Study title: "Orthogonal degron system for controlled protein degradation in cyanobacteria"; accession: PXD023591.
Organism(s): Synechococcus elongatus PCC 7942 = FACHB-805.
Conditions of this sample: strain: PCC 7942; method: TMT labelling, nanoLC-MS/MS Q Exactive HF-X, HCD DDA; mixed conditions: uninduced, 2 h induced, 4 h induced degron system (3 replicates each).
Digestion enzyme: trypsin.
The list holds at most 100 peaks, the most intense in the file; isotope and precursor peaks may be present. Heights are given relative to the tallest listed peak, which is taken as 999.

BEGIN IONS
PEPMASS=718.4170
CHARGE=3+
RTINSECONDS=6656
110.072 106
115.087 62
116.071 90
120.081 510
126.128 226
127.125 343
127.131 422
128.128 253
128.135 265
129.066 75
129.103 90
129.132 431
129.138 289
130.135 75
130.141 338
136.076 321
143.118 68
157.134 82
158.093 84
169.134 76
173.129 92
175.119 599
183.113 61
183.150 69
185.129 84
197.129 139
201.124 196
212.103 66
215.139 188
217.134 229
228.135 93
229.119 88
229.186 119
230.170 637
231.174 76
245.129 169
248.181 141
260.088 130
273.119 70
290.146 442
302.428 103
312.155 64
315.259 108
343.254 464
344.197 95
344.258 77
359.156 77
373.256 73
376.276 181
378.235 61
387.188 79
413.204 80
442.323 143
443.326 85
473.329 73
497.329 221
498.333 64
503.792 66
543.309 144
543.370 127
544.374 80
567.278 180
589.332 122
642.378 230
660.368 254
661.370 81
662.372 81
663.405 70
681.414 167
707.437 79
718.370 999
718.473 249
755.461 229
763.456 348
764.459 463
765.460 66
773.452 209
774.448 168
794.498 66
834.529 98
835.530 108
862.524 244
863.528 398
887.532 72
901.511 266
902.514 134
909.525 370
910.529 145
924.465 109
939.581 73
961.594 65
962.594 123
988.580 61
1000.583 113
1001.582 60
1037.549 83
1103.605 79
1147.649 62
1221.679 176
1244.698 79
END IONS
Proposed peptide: [TMT6plex]-LPGPSLDPFVQIASEVVR, 90%
Monoisotopic mass: 2152.2095 Da
Mass error: +9.1 ppm
Share of listed intensity explained: 47%
Cleavages seen: 13 of 17
Precursor neutral mass: 2152.229 Da
Order taken from the database: P2-G3, P4-S5, S14-E15
Matched peaks: 175.119 is y1; 373.256 is y3; 589.332 is y5; 660.368 is y6; 773.452 is y7; 901.511 is y8; 1000.583 is y9; 1147.649 is y10; 1244.698 is y11; 343.254 is b1; 497.329 is b3; 681.414 is b5; 794.498 is b6; 909.525 is b7; 158.093 is y1-NH3; 663.405 is b5-H2O; 315.259 is a1; 344.197 is internal PFV; 387.188 is internal ASEV; 413.204 is internal PSLD; 567.278 is internal PGPSLD; 120.081 is imm F; 230.170 is tag ion; 126.128 is reporter ion; 127.125 is reporter ion; 127.131 is reporter ion; 128.128 is reporter ion; 128.135 is reporter ion; 129.132 is reporter ion; 129.138 is reporter ion; 130.135 is reporter ion; 130.141 is reporter ion; 231.174 is tag ion+i; 344.258 is b1+i; 498.333 is b3+i; 661.370 is y6+i; 902.514 is y8+i; 910.529 is b7+i; 1001.582 is y9+i